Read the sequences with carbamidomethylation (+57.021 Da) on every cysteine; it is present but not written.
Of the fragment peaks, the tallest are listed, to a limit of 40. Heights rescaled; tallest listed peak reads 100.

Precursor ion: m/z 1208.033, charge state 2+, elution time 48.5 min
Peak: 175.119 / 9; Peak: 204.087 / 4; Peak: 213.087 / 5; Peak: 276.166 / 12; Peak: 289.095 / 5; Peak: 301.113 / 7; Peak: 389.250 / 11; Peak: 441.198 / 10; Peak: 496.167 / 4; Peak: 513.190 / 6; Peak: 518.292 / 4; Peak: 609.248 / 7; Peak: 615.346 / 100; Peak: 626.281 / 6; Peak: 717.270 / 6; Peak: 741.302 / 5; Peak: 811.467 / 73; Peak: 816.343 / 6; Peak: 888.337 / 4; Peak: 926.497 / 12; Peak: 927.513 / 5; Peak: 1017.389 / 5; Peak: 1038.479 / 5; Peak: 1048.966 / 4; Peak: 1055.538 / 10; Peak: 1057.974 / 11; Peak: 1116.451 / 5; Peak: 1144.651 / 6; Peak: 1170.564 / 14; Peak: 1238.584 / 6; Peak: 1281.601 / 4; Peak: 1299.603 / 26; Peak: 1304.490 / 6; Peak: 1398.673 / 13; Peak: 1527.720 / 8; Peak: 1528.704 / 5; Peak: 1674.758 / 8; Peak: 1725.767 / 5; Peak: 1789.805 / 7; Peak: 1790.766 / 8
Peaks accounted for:
* 175.12 = y1 +R
* 276.17 = y2 +T
* 389.25 = y3 +I
* 518.29 = y4 +E
* 615.35 = y5 +P
* 811.47 = y7 +PV
* 926.50 = y8 +D
* 1055.54 = y9 +E
* 1170.56 = y10 +D
* 1299.60 = y11 +E
* 1398.67 = y12 +V
* 1527.72 = y13 +E
* 1674.76 = y14 +M(ox)
* 1057.97 = y18(2+)
* 301.11 = b3 +ADN
* 513.19 = b5 +PD
* 626.28 = b6 +L
* 741.30 = b7 +D
* 888.34 = b8 +M(ox)
* 1017.39 = b9 +E
* 1116.45 = b10 +V
* 1281.60 = y11-18
* 1048.97 = y18-18(2+)
* 496.17 = b5-17
* 609.25 = b6-17
* 213.09 = internal PD
* 441.20 = internal PDLD
Best hit: ADNPDLDM(ox)EVEDEDPVPEITR
Assignment confidence: 0.99
PTMs: oxidation on M8 | Calculated mass: 2414.0431 Da | Bonds covered: 16 of 20 | From protein: vesicle-fusing ATPase (TER94, A0A2B4S5U9) | Location: 709-729 | Protein's organism: Stylophora pistillata | Observed mass: 2414.051 Da | Order not shown by the fragments: A1-N3, P4-D5, P15-V16

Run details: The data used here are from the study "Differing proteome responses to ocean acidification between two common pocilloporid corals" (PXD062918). Sample from Stylophora pistillata. Recorded for this sample: material: whole body tissue; treatment: seawater pCO2 ~940 ppm; time: 62 days; medium: seawater at 28 C; method: Q Exactive HF, label-free. Protein digestion was performed with trypsin. MS/MS fragmentation: HCD.